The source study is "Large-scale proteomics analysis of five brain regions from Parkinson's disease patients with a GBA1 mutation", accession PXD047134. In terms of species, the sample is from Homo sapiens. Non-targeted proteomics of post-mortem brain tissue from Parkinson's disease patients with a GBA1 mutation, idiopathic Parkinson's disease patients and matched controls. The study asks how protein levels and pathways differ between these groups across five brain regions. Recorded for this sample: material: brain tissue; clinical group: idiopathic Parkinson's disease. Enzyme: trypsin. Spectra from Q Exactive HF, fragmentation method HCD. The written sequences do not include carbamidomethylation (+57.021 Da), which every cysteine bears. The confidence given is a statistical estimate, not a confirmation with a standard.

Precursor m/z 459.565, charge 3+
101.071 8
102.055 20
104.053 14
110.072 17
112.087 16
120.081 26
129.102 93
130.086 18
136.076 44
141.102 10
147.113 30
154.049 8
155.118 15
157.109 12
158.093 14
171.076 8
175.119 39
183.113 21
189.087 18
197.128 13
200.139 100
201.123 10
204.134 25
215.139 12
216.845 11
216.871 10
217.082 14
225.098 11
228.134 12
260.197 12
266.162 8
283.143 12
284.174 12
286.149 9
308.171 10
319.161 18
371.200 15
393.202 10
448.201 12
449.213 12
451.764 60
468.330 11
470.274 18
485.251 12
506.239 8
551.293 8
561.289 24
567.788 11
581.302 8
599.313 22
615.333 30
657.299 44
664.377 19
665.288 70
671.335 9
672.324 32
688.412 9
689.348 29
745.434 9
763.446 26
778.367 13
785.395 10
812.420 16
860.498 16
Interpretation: REYTDLEVSHK (0.99)
PTMs: none
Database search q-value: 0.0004
From protein: Reticulon-4 (RTN4, Q9NQC3)
Location: 887-897
Protein's organism: Homo sapiens
Termini: one end was not made by the enzyme
Stretches of unproven order: R1-E2, T4-D5
Fragment annotation: 129.102 (y1-H2O), 665.288 (b5), 136.076 (Y immonium), 147.113 (y1), 599.313 (y5), 102.055 (E immonium), 130.086 (y1-NH3), 470.274 (y4), 110.072 (H immonium), 112.087 (R-NH3 immonium), 371.200 (y3), 778.367 (b6), 449.213 (b3), 284.174 (y2), 286.149 (b2), 581.302 (y5-H2O), 266.162 (y2-H2O)